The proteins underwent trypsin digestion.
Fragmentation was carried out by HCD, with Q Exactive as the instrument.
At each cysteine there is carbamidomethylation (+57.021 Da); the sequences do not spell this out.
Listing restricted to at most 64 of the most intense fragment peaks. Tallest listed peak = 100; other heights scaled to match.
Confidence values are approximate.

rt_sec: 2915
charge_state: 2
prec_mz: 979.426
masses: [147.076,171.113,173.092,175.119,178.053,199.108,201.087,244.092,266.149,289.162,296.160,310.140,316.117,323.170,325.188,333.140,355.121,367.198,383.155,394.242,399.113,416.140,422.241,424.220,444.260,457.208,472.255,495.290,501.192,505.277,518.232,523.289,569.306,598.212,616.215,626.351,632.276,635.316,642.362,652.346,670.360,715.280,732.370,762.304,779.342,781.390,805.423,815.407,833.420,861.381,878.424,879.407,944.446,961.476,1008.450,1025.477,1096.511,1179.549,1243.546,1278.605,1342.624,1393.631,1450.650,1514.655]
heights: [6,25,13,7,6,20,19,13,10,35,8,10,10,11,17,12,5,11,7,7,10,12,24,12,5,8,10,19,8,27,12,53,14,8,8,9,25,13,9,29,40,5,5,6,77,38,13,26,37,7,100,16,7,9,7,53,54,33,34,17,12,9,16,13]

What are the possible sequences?
AEDQGDVM[+15.9949]AFVFNNDNR
Match confidence: very strong

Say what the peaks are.
m/z 173.092: a2
m/z 175.119: y1
m/z 201.087: b2
m/z 244.092: int DQ
m/z 289.162: y2
m/z 316.117: b3
m/z 416.140: int DQGD
m/z 501.192: b5
m/z 518.232: y4
m/z 598.212: b6-H2O
m/z 616.215: b6
m/z 632.276: y5
m/z 715.280: b7
m/z 762.304: y6-NH3
m/z 779.342: y6
m/z 861.381: y7-NH3
m/z 878.424: y7
m/z 1008.450: y8-NH3
m/z 1025.477: y8
m/z 1096.511: y9
m/z 1179.549: y10-CH4SO
m/z 1243.546: y10
m/z 1342.624: y11
m/z 1514.655: y13

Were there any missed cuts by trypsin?
None.

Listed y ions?
y1, y2, y4, y5, y6, y7, y8, y9, y10, y11 and y13.